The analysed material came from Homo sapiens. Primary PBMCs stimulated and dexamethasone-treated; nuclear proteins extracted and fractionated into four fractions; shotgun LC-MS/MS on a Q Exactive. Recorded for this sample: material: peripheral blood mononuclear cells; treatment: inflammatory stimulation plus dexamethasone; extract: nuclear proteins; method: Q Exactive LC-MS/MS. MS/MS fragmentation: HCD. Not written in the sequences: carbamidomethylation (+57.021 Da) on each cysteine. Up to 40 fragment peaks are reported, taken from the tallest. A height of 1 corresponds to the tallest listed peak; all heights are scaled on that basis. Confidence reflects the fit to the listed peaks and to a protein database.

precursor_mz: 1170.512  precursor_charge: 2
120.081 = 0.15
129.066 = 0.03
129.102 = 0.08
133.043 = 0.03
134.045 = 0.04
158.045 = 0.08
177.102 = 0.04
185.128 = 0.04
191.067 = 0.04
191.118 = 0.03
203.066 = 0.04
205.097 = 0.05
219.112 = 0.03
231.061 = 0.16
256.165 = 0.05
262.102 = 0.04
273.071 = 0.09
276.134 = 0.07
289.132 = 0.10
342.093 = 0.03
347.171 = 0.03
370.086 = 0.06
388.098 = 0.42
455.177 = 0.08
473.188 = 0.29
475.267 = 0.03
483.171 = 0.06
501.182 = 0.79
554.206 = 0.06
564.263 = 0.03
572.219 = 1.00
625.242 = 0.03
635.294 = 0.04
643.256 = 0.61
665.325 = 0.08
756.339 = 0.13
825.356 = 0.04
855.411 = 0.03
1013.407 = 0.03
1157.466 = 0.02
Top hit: [Acetyl]-DDDIAALVVDNGSGMCKAGFAGD, almost certain
PTMs: acetylation on the N-terminus; Elemental formula: C96H150N26O38S2; Share of listed intensity explained: 94%; From protein: Actin, cytoplasmic 1 (ACTB, P60709); Position in protein: 2-24; Stretches of unproven order: V9-N11, G12-S13, G14-M15, K17-F20
Fragment matches: 120.08: Imm-F | 129.07: int. AG | 133.04: Imm-C(cam) | 134.05: y1+ | 158.05: b1+ | 177.10: int. GF-CO | 185.13: int. IA | 191.07: y2+ | 191.12: int. FA-CO | 203.07: int. DD-CO | 205.10: int. GF | 219.11: int. FA | 231.06: int. DD | 256.17: int. IAA | 262.10: y3+ | 273.07: b2+ | 276.13: int. AGF | 289.13: int. CK | 347.17: int. AGFA | 370.09: b3-H2O+ | 388.10: b3+ | 473.19: a4+ | 483.17: b4-H2O+ | 501.18: b4+ | 554.21: b5-H2O+ | 572.22: b5+ | 625.24: b6-H2O+ | 643.26: b6+ | 665.33: y7+ | 756.34: b7+ | 825.36: y8+ | 855.41: b8+ | 1013.41: y10+ | 1157.47: y12+